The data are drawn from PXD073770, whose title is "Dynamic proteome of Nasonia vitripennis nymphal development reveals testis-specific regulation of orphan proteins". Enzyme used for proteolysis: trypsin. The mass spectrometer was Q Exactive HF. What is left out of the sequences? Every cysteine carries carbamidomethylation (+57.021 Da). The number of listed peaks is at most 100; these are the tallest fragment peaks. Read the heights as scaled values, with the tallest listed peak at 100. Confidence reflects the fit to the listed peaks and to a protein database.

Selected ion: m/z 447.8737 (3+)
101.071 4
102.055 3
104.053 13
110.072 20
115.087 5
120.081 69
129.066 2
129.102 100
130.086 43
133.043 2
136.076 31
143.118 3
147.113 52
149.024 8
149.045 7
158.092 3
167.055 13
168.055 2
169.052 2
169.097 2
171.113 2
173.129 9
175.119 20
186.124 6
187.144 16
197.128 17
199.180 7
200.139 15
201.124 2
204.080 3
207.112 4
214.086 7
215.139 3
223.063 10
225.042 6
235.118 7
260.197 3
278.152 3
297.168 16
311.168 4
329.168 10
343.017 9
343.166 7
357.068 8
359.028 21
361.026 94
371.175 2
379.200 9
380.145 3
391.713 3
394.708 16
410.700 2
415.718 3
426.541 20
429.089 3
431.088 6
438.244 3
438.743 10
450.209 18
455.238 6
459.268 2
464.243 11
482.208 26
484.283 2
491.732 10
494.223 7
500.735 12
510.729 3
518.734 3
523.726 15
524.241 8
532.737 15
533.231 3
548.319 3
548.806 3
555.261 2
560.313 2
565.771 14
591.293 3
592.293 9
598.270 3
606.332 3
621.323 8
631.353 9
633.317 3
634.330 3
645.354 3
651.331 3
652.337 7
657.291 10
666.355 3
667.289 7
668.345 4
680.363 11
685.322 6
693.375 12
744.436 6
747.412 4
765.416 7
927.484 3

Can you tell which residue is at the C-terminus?
Lysine, i.e. K.

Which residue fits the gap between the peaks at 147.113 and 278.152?
They sit 131.039 apart, and that matches methionine (M) (residue mass 131.040).

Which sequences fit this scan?
FM[+15.9949]RPHYDTMK
Chance of being right: 0.99
Runners-up: none

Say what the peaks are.
y1 (147.11); y2 (278.15); y3 (379.20); y4 (494.22); y5 (657.29); b5 (685.32); b5^2+ (343.17); b7^2+ (482.21); b8^2+ (532.74); y1-H2O (129.10); y1-NH3 (130.09); b5-CH4SO (621.32); b8-H2O^2+ (523.73); p-CH4SO^3+ (426.54); internal-YDT (380.15); M immonium (104.05); H immonium (110.07); F immonium (120.08); Y immonium (136.08)

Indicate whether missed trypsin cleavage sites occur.
None were missed.

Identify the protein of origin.
26S proteasome non-ATPase regulatory subunit 2 (100121377, A0A7M7GEY0), residues 80 to 89.

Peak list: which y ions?
y1, y2, y3, y4 and y5.